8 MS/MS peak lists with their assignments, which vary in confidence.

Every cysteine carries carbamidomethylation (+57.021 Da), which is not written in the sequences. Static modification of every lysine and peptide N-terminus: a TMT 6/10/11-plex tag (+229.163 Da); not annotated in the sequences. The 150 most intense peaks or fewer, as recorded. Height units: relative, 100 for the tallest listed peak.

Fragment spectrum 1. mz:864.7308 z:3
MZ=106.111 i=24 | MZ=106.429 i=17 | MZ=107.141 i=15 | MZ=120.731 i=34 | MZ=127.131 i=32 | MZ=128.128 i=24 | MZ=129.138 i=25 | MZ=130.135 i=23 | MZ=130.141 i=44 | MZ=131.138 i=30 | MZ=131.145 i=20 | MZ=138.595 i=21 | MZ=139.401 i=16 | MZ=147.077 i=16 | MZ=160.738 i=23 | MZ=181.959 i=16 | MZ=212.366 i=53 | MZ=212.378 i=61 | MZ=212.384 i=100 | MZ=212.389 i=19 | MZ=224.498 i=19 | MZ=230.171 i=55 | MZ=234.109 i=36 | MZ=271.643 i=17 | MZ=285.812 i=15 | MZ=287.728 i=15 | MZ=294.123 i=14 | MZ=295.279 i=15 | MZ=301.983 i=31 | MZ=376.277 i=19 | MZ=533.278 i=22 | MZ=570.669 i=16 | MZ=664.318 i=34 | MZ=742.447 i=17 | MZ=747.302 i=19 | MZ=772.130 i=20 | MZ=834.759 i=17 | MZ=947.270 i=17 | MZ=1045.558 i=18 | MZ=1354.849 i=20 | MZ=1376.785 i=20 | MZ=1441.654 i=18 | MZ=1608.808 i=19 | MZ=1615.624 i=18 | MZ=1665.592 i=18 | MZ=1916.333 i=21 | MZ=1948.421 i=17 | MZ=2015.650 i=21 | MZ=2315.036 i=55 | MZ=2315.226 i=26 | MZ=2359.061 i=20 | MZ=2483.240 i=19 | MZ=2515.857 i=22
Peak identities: reporter ion 127.131; reporter ion 128.128; reporter ion 129.138; reporter ion 130.135; reporter ion 130.141; reporter ion 131.138; reporter ion 131.145; y1 147.077; intact tag 230.171; y2 234.109; b3 533.278; b4 664.318; b22 2359.061
Peptide candidates:
#1 DTSMLSASMAGSSSGPNSNSLFSQ: low

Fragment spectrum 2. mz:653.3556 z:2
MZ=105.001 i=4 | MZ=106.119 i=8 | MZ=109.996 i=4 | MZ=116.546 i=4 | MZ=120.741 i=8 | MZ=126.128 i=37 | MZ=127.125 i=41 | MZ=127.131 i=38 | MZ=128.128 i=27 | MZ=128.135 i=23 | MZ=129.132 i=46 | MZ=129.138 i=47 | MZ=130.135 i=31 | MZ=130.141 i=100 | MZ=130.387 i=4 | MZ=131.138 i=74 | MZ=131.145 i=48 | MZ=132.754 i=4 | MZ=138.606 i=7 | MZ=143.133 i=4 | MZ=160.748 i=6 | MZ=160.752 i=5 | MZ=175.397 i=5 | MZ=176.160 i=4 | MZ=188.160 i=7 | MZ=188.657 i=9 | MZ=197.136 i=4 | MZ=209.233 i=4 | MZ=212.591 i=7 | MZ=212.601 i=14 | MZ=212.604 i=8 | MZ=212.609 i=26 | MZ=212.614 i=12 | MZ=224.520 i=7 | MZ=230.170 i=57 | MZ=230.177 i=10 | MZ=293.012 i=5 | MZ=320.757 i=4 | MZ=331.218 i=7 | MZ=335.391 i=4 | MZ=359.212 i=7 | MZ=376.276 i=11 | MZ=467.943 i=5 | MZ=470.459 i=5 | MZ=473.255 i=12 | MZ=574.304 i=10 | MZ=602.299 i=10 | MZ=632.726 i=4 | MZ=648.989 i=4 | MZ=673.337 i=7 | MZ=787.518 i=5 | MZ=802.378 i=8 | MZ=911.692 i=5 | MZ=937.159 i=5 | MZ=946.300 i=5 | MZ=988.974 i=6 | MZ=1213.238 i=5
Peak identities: reporter ion 126.128; reporter ion 127.125; reporter ion 127.131; reporter ion 128.128; reporter ion 128.135; reporter ion 129.132; reporter ion 129.138; reporter ion 130.135; reporter ion 130.141; reporter ion 131.138; reporter ion 131.145; intact tag 230.170; a1 331.218; b1 359.212; y1 376.276; b2 473.255; a3 574.304; b3 602.299; b4 673.337; b5 802.378
Peptide candidates:
#1 ENEAEQK: fairly high
Stretches of unproven order: none

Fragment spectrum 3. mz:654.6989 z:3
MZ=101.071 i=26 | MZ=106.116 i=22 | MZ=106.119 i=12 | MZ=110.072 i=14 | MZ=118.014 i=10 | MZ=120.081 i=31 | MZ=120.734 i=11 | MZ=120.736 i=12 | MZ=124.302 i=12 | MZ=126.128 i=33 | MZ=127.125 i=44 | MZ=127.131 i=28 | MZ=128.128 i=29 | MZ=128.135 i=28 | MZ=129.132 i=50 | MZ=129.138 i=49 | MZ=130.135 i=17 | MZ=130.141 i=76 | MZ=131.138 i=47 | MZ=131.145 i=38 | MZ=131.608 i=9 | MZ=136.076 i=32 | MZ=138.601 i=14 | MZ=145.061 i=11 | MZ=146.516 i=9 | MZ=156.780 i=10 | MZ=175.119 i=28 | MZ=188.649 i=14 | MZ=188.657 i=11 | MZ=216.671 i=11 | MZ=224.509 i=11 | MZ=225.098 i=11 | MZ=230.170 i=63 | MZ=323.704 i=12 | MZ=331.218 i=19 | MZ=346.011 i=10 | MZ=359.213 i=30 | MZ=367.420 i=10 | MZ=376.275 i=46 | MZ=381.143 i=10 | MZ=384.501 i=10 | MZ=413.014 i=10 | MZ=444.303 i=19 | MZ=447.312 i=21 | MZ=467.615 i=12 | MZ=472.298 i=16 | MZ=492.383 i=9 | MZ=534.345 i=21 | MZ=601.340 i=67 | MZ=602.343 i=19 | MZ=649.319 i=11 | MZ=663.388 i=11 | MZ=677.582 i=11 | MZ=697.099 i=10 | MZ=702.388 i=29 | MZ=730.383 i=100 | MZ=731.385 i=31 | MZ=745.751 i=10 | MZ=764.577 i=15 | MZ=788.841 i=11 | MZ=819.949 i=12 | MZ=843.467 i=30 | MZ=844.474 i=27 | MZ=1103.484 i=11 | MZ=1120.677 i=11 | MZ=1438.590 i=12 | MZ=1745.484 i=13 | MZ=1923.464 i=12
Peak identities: Imm-Q 101.071; reporter ion 126.128; reporter ion 127.125; reporter ion 127.131; reporter ion 128.128; reporter ion 128.135; reporter ion 129.132; reporter ion 129.138; reporter ion 130.135; reporter ion 130.141; reporter ion 131.138; reporter ion 131.145; intact tag 230.170; a1 331.218; b1 359.213; y1 376.275; a2 444.303; y2 447.312; b2 472.298; y3 534.345; b3 601.340; b3 isotope 602.343; y4 663.388; a4 702.388; b4 730.383; b4 isotope 731.385; b5 843.467; b5 isotope 844.474
Peptide candidates:
#1 ELEELLQSQESAK: high
Stretches of unproven order: L6-Q9

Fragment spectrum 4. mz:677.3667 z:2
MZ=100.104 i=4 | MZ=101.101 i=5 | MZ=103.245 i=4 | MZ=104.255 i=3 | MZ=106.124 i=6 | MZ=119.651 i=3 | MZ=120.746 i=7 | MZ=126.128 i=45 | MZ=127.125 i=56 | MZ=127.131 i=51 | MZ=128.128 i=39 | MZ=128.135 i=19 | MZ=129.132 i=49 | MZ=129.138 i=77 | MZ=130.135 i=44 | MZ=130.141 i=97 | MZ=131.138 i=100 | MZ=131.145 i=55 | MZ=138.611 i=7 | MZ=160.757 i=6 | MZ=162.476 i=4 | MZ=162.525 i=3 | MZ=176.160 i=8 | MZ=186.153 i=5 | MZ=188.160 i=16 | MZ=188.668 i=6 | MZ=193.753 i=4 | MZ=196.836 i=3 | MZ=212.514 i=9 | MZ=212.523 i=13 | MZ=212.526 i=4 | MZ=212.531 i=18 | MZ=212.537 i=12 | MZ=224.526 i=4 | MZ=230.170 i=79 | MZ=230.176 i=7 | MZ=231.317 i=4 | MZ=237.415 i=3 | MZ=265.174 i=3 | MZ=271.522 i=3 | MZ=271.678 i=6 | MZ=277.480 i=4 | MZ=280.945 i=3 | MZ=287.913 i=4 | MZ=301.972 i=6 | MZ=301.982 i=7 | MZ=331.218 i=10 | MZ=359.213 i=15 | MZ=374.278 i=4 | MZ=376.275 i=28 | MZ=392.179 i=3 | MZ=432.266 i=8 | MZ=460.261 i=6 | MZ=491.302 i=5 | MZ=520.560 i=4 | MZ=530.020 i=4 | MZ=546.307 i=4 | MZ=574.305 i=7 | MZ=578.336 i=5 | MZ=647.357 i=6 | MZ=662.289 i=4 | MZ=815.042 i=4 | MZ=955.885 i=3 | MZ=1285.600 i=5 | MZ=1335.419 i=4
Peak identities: reporter ion 126.128; reporter ion 127.125; reporter ion 127.131; reporter ion 128.128; reporter ion 128.135; reporter ion 129.132; reporter ion 129.138; reporter ion 130.135; reporter ion 130.141; reporter ion 131.138; reporter ion 131.145; intact tag 230.170; a1 331.218; b1 359.213; y1 376.275; a2 432.266; b2 460.261; y2 491.302; a3 546.307; b3 574.305; y3 578.336
Peptide candidates:
#1 ETNTTSDK: medium

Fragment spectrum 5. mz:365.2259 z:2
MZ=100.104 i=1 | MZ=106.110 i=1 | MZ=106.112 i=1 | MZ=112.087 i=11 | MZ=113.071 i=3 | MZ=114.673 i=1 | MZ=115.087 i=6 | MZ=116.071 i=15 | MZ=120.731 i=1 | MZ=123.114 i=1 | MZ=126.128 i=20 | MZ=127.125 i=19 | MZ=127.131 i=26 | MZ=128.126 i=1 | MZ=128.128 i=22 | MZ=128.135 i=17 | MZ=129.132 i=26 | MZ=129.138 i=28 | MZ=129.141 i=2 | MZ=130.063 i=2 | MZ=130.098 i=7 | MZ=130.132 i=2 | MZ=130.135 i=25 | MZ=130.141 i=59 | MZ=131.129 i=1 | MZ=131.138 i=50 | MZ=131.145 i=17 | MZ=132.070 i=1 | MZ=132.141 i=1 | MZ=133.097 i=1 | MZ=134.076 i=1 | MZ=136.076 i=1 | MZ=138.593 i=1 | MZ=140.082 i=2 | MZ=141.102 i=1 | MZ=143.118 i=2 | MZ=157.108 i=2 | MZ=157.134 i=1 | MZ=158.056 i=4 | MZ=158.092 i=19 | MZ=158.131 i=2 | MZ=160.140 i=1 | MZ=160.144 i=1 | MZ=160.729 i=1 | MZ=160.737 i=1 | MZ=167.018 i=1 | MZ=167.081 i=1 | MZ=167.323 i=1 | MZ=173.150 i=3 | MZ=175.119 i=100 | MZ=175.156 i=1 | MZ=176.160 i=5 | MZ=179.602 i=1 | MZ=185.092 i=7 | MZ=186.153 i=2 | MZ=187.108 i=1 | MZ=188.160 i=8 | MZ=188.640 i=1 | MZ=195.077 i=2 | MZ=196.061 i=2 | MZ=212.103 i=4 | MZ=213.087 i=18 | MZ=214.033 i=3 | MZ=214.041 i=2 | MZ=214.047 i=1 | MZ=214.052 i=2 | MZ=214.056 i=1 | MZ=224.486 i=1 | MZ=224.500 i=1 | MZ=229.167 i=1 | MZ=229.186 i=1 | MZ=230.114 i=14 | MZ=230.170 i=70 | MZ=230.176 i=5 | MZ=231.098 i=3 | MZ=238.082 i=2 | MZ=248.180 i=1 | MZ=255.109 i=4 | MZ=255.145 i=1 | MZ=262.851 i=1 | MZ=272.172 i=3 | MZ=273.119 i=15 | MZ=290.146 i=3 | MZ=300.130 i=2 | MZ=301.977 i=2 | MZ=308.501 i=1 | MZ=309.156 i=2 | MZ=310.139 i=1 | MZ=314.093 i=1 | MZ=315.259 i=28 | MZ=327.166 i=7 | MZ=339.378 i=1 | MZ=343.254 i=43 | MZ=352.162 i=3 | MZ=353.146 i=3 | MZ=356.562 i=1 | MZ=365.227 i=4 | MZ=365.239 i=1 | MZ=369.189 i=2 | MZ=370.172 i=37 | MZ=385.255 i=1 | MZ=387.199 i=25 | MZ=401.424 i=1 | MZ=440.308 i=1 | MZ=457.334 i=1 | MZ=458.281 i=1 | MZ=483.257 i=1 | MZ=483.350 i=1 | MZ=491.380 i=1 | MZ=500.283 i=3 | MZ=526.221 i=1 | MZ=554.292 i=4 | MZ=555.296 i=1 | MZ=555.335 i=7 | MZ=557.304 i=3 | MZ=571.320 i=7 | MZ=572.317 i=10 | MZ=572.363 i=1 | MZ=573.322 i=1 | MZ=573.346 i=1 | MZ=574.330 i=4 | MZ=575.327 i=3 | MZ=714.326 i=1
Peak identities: no assignments
Peptide candidates: unknown

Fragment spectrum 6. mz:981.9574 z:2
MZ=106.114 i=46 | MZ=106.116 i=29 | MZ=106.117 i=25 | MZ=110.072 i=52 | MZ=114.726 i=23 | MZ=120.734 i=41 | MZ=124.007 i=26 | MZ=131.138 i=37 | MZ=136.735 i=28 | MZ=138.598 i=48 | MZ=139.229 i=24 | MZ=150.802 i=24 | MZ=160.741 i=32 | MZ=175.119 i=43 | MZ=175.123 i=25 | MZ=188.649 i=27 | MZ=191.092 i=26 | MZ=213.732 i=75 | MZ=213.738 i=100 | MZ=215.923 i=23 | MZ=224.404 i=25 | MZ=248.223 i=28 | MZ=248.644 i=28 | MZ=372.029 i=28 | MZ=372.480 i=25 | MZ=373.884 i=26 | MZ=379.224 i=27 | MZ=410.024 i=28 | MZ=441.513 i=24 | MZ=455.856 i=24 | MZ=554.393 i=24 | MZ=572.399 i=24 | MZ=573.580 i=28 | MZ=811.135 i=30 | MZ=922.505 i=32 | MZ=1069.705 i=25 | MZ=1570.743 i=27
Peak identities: no assignments
Peptide candidates: no reliable match

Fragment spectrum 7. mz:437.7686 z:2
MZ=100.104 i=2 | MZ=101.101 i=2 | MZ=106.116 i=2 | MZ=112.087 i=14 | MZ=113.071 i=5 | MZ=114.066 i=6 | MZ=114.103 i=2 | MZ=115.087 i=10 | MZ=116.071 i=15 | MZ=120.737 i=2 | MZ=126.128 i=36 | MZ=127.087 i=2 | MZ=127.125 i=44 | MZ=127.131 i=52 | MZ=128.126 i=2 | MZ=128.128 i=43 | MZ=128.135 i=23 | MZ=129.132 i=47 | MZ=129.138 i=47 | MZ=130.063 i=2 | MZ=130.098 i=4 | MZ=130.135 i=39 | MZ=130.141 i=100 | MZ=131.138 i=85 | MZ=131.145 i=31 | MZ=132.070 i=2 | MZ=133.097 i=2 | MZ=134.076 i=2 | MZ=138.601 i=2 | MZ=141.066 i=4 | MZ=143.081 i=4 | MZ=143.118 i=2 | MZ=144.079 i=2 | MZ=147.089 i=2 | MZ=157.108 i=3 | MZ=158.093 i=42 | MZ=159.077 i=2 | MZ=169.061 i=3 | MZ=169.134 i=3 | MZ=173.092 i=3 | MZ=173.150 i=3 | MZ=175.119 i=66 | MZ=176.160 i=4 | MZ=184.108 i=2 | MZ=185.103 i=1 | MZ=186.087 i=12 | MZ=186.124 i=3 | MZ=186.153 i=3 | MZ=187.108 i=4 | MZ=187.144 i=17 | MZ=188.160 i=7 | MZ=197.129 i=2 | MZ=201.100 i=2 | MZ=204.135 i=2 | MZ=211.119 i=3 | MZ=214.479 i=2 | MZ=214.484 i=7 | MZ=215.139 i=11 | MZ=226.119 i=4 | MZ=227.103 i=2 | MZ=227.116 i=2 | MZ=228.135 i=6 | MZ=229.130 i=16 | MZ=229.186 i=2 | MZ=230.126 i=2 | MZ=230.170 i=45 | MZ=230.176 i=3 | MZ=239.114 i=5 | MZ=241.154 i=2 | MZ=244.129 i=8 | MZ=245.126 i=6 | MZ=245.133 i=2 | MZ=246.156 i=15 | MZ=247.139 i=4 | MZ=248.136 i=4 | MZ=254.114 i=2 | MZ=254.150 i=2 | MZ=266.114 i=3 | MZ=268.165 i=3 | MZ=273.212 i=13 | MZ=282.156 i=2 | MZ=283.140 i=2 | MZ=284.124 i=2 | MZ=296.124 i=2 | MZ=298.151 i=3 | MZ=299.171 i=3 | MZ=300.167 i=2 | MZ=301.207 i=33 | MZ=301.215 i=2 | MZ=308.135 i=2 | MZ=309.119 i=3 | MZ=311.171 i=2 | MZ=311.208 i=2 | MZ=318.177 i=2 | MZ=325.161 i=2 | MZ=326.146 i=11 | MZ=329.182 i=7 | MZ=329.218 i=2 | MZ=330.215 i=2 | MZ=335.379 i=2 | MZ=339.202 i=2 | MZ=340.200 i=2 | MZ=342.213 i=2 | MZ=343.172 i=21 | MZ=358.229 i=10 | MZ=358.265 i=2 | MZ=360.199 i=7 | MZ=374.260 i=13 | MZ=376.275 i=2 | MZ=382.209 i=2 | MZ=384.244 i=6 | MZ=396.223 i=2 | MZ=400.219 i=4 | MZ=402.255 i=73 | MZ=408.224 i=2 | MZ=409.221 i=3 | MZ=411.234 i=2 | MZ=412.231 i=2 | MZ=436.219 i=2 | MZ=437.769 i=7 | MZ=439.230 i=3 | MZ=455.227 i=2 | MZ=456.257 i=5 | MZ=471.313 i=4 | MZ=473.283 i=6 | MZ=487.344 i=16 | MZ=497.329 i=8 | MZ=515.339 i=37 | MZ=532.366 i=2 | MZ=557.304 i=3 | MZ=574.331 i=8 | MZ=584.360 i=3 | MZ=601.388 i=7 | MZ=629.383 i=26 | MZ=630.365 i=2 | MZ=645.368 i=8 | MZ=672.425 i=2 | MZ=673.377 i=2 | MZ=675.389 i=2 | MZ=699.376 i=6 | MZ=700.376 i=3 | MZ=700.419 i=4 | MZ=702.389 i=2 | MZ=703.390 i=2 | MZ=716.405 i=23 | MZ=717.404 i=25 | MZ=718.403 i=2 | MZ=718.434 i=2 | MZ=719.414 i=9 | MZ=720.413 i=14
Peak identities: no assignments
Peptide candidates: no confident match

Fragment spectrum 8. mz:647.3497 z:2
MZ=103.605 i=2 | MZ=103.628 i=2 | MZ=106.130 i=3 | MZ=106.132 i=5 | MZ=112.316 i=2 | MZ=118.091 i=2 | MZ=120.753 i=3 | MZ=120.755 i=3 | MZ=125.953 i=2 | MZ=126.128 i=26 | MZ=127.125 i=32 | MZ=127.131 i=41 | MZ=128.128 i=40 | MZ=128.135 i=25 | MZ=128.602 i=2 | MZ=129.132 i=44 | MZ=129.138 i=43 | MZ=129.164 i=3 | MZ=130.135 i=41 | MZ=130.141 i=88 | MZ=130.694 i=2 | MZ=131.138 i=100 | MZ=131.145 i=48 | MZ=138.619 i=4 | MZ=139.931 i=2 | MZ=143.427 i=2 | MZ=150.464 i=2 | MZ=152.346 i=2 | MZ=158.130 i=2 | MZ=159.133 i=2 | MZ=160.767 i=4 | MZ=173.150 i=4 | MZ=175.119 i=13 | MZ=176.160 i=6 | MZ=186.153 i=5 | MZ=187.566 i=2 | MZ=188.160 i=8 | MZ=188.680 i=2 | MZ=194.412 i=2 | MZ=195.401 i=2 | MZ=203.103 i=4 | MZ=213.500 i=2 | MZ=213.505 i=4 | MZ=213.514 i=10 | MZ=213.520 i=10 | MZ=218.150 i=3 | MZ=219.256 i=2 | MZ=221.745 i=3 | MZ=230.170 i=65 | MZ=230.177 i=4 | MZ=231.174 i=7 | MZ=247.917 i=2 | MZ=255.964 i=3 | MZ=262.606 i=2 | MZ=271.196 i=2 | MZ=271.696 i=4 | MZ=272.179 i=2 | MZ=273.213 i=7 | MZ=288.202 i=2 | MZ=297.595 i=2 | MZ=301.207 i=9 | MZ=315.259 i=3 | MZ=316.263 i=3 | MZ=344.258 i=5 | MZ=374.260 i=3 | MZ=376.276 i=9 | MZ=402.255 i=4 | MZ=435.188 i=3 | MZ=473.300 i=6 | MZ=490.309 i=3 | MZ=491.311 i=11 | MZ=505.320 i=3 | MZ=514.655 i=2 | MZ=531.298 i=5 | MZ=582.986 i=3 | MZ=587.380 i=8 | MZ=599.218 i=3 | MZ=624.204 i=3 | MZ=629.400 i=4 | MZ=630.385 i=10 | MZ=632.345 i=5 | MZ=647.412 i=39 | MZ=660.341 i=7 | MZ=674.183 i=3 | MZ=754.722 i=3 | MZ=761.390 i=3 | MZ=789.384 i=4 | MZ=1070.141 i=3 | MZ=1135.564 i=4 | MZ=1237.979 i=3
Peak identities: reporter ion 126.128; reporter ion 127.125; reporter ion 127.131; reporter ion 128.128; reporter ion 128.135; reporter ion 129.132; reporter ion 129.138; reporter ion 130.135; reporter ion 130.141; reporter ion 131.138; reporter ion 131.145; intact tag 230.170; intact tag isotope 231.174; a1 273.213; b1 301.207; a2 374.260; y1 376.276; b2 402.255; y2 505.320; b3 531.298; a4 632.345; b4 660.341; a5 761.390; b5 789.384
Peptide candidates:
#1 ATEEEEK: fairly high
Stretches of unproven order: none

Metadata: Sample: Drosophila melanogaster. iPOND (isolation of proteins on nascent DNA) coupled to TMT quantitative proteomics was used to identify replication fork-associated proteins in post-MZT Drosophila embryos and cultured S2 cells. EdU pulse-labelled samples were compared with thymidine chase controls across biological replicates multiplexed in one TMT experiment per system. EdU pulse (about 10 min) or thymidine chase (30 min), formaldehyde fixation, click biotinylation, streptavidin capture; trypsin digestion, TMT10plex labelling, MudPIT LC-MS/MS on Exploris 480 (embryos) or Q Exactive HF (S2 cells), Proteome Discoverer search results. The sample: material: whole embryos; time: 3-5 h after egg laying (post-MZT); extract: iPOND streptavidin pull-down of EdU-labelled nascent chromatin; multiplexed conditions: EdU pulse and thymidine chase replicates. The peptides come from proteins digested with trypsin. Precursors were fragmented using HCD.